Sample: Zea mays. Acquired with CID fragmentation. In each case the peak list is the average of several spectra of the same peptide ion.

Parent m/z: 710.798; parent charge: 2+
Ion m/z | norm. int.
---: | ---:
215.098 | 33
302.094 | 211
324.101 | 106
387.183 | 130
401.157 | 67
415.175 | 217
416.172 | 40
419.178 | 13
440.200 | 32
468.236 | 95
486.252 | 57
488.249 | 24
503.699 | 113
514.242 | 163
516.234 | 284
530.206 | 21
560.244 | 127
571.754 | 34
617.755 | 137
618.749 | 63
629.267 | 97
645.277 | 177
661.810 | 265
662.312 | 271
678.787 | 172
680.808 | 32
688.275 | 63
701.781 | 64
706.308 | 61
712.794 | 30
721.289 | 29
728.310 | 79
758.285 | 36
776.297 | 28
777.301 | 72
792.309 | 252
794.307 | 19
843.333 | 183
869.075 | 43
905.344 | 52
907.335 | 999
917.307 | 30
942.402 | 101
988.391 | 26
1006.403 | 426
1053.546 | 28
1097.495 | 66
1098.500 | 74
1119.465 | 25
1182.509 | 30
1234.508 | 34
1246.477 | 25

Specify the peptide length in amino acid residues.
12 residues long.

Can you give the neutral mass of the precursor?
Take the m/z, subtract 1.00728, multiply what remains by 2, and you get 1419.581 Da.

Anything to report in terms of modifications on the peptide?
Yes; oxidation on M7.

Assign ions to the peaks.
[(419.178, "y3"), (516.234, "y4"), (645.277, "y5"), (792.309, "y6"), (907.335, "y7"), (1006.403, "y8"), (503.699, "y8++"), (1119.465, "y9"), (560.244, "y9++"), (1234.508, "y10"), (617.755, "y10++"), (302.094, "b3"), (415.175, "b4"), (514.242, "b5"), (629.267, "b6"), (776.297, "b7"), (905.344, "b8"), (1246.477, "b11"), (728.310, "y6-CH4SO"), (843.333, "y7-CH4SO"), (942.402, "y8-CH4SO"), (988.391, "y8-H2O"), (758.285, "b7-H2O"), (387.183, "a4"), (486.252, "a5"), (678.787, "p-CH4SO++"), (701.781, "p-H2O++"), (215.098, "int(VD)"), (416.172, "b4 M+1")]

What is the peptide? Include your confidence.
GEDLVDM[Oxidation]EPEDR
Match confidence: 99%

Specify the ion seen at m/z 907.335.
It is y7 at m/z 907.335: the last 7 residues (DMEPEDR), charge 1+.

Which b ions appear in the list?
b3, b4, b5, b6, b7, b8 and b11.